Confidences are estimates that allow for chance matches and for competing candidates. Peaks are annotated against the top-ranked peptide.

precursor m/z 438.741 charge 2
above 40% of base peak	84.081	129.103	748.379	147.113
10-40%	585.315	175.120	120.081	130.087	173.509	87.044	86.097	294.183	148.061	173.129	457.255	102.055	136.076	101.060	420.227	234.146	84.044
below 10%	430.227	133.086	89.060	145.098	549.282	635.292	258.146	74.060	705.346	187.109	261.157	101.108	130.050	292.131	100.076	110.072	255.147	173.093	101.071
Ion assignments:
K-NH3 immonium 84.081
y6 748.379
y5 585.315
y1 175.120
y4 457.255
Y immonium 136.076
b3 420.227
Q-NH3 immonium 84.044
p-NH3++ 430.227
a1 101.108
y2-NH3 255.147
Q immonium 101.071
Match: KYQANPR (prob. 98%)
Modified residues: none; Formula: C38H61N13O11; Monoisotopic mass: 875.4613 Da; Matched intensity: 39%; Bond coverage: 4 of 6; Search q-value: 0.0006; Neutral mass: 875.467 Da; Order not shown by the fragments: A4-P6

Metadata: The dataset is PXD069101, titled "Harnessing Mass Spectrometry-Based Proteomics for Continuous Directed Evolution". The material is from Saccharomyces cerevisiae. Yeast OrthoRep populations carrying the Arabidopsis methionine synthases AtMS1 or AtMS2 were continuously evolved under rising selenomethionine in methionine-free medium. Label-free untargeted proteomics compared evolved with unevolved (starter) populations of each enzyme to assess target enzyme abundance and host methionine metabolic adaptation. Conditions of this sample: method: nano C18 LC, Orbitrap Fusion DDA, label-free. The proteins underwent trypsin digestion. Dissociation method: HCD.